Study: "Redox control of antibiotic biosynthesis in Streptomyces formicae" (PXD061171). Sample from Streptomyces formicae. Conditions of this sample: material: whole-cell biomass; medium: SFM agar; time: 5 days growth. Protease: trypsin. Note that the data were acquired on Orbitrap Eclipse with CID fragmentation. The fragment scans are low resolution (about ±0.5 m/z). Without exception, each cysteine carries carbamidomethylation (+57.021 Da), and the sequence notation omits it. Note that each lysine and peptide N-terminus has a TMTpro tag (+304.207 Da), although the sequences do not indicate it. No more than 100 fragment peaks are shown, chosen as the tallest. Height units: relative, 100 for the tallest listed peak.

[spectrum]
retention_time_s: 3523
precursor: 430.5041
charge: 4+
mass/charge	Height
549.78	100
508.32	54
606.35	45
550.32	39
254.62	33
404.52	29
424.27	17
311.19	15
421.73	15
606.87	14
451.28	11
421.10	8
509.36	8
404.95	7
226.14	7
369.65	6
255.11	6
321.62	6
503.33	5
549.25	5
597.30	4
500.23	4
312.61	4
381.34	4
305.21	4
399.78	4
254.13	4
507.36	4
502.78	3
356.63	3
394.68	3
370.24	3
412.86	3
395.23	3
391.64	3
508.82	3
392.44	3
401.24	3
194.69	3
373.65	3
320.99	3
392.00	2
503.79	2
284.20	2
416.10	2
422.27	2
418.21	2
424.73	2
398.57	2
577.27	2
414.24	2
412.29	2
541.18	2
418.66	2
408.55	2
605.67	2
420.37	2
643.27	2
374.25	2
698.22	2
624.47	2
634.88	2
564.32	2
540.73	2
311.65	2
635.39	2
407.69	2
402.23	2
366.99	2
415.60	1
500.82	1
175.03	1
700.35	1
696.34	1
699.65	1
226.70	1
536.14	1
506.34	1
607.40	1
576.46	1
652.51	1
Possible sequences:
#1 ELHGEEVLGK: good
Calculated monoisotopic mass: 1717.9860 Da
Precursor mass error: +0.8 ppm
Intensity explained: 46%
Source protein: Uncharacterized protein (KY5_2764c, A0A291Q836)
Protein positions: 83-92
Neutral mass: 1717.987 Da
Residues whose order the peaks leave open: E1-V7
Fragment annotation:
- 451.28: y1
- 508.32: y2
- 254.62: y2^2+
- 311.19: y3^2+
- 549.78: b7^2+
- 606.35: b8^2+